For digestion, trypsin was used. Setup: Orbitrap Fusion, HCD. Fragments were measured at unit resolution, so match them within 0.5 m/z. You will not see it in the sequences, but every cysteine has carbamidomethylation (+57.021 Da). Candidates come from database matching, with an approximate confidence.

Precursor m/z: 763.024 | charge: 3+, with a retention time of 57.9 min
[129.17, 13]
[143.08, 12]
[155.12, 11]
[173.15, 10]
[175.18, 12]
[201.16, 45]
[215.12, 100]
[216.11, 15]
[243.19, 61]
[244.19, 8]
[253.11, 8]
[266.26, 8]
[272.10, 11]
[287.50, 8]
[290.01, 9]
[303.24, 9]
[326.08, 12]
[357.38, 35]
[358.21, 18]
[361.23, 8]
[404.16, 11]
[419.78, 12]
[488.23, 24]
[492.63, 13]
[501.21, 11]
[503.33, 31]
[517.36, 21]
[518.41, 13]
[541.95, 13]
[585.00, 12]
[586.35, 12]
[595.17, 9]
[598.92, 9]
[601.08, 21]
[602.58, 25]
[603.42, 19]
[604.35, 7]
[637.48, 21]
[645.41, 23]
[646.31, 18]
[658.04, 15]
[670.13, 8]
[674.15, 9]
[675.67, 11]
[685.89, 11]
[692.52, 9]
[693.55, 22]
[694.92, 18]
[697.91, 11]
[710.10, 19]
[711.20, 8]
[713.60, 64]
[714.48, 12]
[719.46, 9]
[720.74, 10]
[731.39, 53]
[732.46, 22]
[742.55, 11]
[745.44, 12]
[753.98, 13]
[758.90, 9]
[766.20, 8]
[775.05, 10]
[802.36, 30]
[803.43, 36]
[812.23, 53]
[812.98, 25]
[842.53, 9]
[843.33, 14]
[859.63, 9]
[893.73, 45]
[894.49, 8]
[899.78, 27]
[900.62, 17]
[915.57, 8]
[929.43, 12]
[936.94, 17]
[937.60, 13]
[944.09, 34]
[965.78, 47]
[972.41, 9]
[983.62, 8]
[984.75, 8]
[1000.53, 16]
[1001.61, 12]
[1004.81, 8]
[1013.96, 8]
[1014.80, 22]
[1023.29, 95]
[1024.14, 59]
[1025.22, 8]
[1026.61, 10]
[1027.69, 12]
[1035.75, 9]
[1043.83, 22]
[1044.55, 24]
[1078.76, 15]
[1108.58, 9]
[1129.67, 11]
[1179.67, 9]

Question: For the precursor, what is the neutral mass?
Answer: Taking the proton mass 1.00728 off the m/z and then multiplying by 3 gives 2286.050 Da.

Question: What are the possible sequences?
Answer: LEDGSYGFCEETGEPISLKR
P(correct): 99%

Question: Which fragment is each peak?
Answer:
| m/z | ion |
|---|---|
| 175.18 | y1 |
| 303.24 | y2 |
| 503.33 | y4 |
| 713.60 | y6 |
| 357.38 | y6²⁺ |
| 842.53 | y7 |
| 899.78 | y8 |
| 1000.53 | y9 |
| 1129.67 | y10 |
| 710.10 | y12²⁺ |
| 812.23 | y14²⁺ |
| 893.73 | y15²⁺ |
| 965.78 | y17²⁺ |
| 1023.29 | y18²⁺ |
| 243.19 | b2 |
| 694.92 | b12²⁺ |
| 983.62 | y9-NH3 |
| 1013.96 | y18-H2O²⁺ |
| 215.12 | a2 |
| 714.48 | y6 M+1 |
| 900.62 | y8 M+1 |
| 1001.61 | y9 M+1 |

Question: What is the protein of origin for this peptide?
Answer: RNA polymerase-binding transcription factor DksA (dksA, A0A1S1P8R3), residues 93 to 112.

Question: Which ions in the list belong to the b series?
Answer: b2 and b12.

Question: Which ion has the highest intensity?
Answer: Peak at m/z 215.12, assigned a2: the first 2 residues (LE), charge 1+, minus CO.

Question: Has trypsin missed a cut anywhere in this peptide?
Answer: Yes, 1: after K19.